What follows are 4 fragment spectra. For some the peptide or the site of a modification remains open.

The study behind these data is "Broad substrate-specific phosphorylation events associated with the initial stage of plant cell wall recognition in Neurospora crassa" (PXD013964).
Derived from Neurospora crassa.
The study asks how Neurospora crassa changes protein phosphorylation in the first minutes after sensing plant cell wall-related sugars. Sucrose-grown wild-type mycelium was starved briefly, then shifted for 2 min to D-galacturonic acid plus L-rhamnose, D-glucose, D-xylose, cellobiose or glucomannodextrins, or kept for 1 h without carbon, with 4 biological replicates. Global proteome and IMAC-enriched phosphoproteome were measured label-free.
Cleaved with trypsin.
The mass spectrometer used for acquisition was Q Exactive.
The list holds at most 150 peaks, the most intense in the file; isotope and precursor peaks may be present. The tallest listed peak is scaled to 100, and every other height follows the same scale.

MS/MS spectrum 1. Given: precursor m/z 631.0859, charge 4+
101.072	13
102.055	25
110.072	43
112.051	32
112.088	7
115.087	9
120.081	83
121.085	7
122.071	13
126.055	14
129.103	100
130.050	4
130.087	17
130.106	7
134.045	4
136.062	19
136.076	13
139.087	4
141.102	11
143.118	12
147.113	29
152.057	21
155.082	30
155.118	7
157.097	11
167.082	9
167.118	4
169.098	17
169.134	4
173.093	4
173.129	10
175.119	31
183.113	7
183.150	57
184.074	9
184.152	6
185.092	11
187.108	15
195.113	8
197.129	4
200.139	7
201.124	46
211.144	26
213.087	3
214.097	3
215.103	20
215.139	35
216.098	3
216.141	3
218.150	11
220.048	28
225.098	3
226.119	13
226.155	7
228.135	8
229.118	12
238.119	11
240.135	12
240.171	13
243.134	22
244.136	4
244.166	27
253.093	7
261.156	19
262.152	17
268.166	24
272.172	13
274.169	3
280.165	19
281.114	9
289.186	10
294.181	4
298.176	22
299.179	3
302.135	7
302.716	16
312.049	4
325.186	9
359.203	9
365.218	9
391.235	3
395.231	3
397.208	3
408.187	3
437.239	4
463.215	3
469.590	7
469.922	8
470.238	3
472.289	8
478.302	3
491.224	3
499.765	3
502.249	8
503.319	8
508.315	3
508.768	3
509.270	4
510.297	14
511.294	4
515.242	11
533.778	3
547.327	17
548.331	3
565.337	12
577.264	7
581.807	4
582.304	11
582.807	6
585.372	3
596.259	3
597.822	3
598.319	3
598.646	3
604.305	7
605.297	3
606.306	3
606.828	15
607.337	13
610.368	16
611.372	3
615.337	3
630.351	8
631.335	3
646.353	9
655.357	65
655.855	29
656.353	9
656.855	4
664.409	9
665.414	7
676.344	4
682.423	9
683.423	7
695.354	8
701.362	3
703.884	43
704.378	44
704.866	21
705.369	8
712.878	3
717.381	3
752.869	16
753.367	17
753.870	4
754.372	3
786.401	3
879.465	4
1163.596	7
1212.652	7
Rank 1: LEPGIPISPLPPPVHSHASALS(ph)PK
Certainty: 65%
Alternatives: LEPGIPISPLPPPVHSHAS(ph)ALSPK - 15%; LEPGIPISPLPPPVHS(ph)HASALSPK - 5%
Localization is not certain.
Identified fragments (top candidate): 147.113 = y1 +K, 244.166 = y2 +P, 752.869 = y14^2, 502.249 = y14^3, 243.134 = b2 +LE, 397.208 = b4 +PG, 510.297 = b5 +I, 129.103 = y1-H2O, 130.087 = y1-NH3, 226.155 = y2-H2O, 157.097 = y3-H3PO4^2, 879.465 = y9-H3PO4, 508.768 = y10-H3PO4^2, 1212.652 = y12-H3PO4, 606.828 = y12-H3PO4^2, 655.357 = y13-H3PO4^2, 703.884 = y14-H3PO4^2, 215.139 = a2, 268.166 = int PGI, 280.165 = int PIS-H2O, 294.181 = int PPV, 298.176 = int PIS, 365.218 = int PGIP, 391.235 = int PPPV, 395.231 = int PISP, 478.302 = int PGIPI, 508.315 = int PISPL, 565.337 = int PGIPIS, 102.055 = imm(E), 110.072 = imm(H), 130.106 = y1-H2O 13C, 216.141 = a2 13C, 244.136 = b2 13C, 299.179 = int PIS 13C, 509.270 = y10-H3PO4^2 13C, 655.855 = y13-H3PO4^2 13C, 656.353 = y13-H3PO4^2 13C2, 656.855 = y13-H3PO4^2 13C3, 753.367 = y14^2 13C, 753.870 = y14^2 13C2, 754.372 = y14^2 13C3

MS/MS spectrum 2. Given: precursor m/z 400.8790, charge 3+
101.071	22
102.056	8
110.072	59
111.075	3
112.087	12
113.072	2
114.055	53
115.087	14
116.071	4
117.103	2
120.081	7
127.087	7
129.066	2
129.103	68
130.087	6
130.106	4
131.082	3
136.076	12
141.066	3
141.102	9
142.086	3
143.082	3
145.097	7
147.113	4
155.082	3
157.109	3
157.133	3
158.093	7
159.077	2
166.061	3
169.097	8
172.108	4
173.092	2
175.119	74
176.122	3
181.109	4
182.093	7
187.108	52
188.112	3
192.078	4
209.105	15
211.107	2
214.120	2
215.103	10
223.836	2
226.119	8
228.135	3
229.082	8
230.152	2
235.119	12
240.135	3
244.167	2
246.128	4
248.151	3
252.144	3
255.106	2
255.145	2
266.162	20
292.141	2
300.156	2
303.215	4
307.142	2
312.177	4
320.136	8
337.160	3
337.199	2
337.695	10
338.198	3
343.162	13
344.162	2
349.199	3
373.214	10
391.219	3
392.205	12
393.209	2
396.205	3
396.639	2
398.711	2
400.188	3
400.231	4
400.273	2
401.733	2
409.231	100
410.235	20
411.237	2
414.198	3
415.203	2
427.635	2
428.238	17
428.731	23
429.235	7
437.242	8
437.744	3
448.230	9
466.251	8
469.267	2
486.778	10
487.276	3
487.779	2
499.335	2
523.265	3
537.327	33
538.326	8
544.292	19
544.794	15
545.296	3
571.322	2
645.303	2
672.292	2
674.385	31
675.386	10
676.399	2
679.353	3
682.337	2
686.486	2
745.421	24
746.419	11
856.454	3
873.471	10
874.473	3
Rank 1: (ac)-ADVQAHKPHR
Certainty: 99%
Identified fragments: 175.119 = y1 +R, 312.177 = y2 +H, 409.231 = y3 +P, 537.327 = y4 +K, 674.385 = y5 +H, 337.695 = y5^2, 745.421 = y6 +A, 373.214 = y6^2, 437.242 = y7^2 +Q, 486.778 = y8^2 +V, 544.292 = y9^2 +D, 114.055 = b1 +(ac)-A, 229.082 = b2 +D, 157.109 = y1-H2O, 158.093 = y1-NH3, 391.219 = y3-H2O, 392.205 = y3-NH3, 856.454 = y7-NH3, 428.731 = y7-NH3^2, 300.156 = a3, 181.109 = int AH-CO, 187.108 = int DV-CO, 209.105 = int AH, 215.103 = int DV, 228.135 = int VQ, 235.119 = int PH, 266.162 = int HK, 337.160 = int QAH, 337.199 = int AHK, 343.162 = int DVQ, 414.198 = int DVQA, 101.071 = imm(Q), 110.072 = imm(H), 112.087 = imm(R-NH3), 111.075 = imm(H) 13C, 176.122 = y1 13C, 188.112 = int DV-CO 13C, 338.198 = y5^2 13C, 344.162 = int DVQ 13C, 393.209 = y3-NH3 13C, 410.235 = y3 13C, 411.237 = y3 13C2, 429.235 = y7-NH3^2 13C, 437.744 = y7^2 13C, 487.276 = y8^2 13C, 487.779 = y8^2 13C2, 538.326 = y4 13C, 544.794 = y9^2 13C, 545.296 = y9^2 13C2, 675.386 = y5 13C, 746.419 = y6 13C

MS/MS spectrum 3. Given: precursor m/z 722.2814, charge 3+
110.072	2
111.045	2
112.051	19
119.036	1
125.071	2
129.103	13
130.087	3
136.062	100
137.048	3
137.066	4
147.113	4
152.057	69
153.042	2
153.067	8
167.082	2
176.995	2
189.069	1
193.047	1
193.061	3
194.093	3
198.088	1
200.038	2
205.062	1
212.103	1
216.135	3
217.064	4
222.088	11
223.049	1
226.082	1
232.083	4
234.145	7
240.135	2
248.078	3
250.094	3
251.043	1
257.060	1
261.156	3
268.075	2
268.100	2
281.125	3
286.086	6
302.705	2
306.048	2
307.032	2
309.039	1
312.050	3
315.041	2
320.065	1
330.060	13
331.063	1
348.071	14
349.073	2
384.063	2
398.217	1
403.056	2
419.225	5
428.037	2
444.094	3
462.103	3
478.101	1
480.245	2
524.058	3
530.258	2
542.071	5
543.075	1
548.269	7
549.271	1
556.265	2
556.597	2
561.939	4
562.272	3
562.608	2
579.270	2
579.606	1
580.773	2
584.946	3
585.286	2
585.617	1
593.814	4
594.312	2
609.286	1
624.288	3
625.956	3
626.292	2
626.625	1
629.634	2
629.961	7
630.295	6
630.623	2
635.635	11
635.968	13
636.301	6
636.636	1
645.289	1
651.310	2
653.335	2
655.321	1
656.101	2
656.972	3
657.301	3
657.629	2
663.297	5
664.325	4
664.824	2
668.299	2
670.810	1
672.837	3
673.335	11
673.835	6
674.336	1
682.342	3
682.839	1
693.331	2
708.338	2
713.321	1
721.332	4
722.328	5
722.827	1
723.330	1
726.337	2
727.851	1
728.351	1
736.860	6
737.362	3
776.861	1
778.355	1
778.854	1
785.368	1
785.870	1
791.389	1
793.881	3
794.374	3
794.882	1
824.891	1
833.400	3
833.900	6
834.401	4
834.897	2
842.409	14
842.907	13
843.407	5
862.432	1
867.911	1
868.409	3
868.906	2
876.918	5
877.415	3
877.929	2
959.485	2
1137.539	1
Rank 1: S(ph)M(ox)S(ph)PNGNDRAPAKDEGQSK
Certainty: 99%
Identified fragments: 147.113 = y1 +K, 234.145 = y2 +S, 419.225 = y4 +GQ, 548.269 = y5 +E, 663.297 = y6 +D, 791.389 = y7 +K, 862.432 = y8 +A, 959.485 = y9 +P, 480.245 = y9^2, 593.814 = y11^2 +RA, 736.860 = y14^2 +GND, 793.881 = y15^2 +N, 842.409 = y16^2 +P, 561.939 = y16^3, 315.041 = b2 +S(ph)M(ox), 129.103 = y1-H2O, 130.087 = y1-NH3, 216.135 = y2-H2O, 530.258 = y5-H2O, 645.289 = y6-H2O, 727.851 = y14-H2O^2, 728.351 = y14-NH3^2, 785.368 = y15-NH3^2, 833.400 = y16-H2O^2, 833.900 = y16-NH3^2, 876.918 = y17-H3PO4^2, 217.064 = b2-H3PO4, 251.043 = b2-CH4SO, 384.063 = b3-H3PO4, 549.271 = y5 13C, 562.272 = y16^3 13C, 562.608 = y16^3 13C2, 594.312 = y11^2 13C, 737.362 = y14^2 13C, 785.870 = y15-NH3^2 13C, 834.401 = y16-NH3^2 13C, 834.897 = y16-NH3^2 13C2, 842.907 = y16^2 13C, 843.407 = y16^2 13C2, 877.415 = y17-H3PO4^2 13C

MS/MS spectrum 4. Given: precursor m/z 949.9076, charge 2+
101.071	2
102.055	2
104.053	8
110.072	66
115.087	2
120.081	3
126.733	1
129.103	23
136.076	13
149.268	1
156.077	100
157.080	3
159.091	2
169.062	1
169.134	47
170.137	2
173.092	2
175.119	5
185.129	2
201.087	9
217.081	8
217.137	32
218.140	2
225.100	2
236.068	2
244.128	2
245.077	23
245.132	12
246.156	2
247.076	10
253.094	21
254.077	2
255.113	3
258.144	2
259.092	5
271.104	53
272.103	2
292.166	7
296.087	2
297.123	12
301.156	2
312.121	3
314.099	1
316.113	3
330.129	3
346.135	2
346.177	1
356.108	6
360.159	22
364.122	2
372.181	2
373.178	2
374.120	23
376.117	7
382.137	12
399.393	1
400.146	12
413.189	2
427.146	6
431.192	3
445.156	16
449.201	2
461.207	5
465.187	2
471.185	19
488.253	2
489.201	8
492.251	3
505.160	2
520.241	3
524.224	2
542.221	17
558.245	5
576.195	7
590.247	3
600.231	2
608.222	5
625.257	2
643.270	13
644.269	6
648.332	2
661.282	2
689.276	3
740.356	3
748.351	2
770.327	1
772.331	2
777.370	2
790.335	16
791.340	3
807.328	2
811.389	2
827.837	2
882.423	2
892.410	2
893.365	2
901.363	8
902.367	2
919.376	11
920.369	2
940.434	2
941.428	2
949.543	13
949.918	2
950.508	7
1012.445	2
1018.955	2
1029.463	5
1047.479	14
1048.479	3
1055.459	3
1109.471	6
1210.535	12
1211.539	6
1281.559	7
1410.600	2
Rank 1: LMDEEAYKEFTAAEDH
Certainty: 99%
Identified fragments: 156.077 = y1 +H, 271.104 = y2 +D, 400.146 = y3 +E, 471.185 = y4 +A, 542.221 = y5 +A, 643.270 = y6 +T, 790.335 = y7 +F, 919.376 = y8 +E, 1047.479 = y9 +K, 1210.535 = y10 +Y, 1281.559 = y11 +A, 1410.600 = y12 +E, 770.327 = y13^2 +E, 827.837 = y14^2 +D, 893.365 = y15^2 +M, 245.132 = b2 +LM, 360.159 = b3 +D, 489.201 = b4 +E, 689.276 = b6 +EA, 1109.471 = b9 +YKE, 253.094 = y2-H2O, 382.137 = y3-H2O, 625.257 = y6-H2O, 772.331 = y7-H2O, 901.363 = y8-H2O, 1029.463 = y9-H2O, 600.231 = b5-H2O, 217.137 = a2, 461.207 = a4, 661.282 = a6, 173.092 = int TA, 201.087 = int EA, 217.081 = int DE-CO, 244.128 = int TAA, 245.077 = int DE, 247.076 = int MD, 258.144 = int KE, 259.092 = int EE, 292.166 = int YK, 312.121 = int EEA-H2O, 316.113 = int AED, 330.129 = int EEA, 356.108 = int DEE-H2O, 374.120 = int DEE, 376.117 = int MDE, 445.156 = int DEEA, 449.201 = int EFTA, 505.160 = int MDEE, 102.055 = imm(E), 104.053 = imm(M), 110.072 = imm(H), 120.081 = imm(F), 136.076 = imm(Y), 157.080 = y1 13C, 218.140 = a2 13C, 644.269 = y6 13C, 791.340 = y7 13C, 902.367 = y8-H2O 13C, 1048.479 = y9 13C, 1211.539 = y10 13C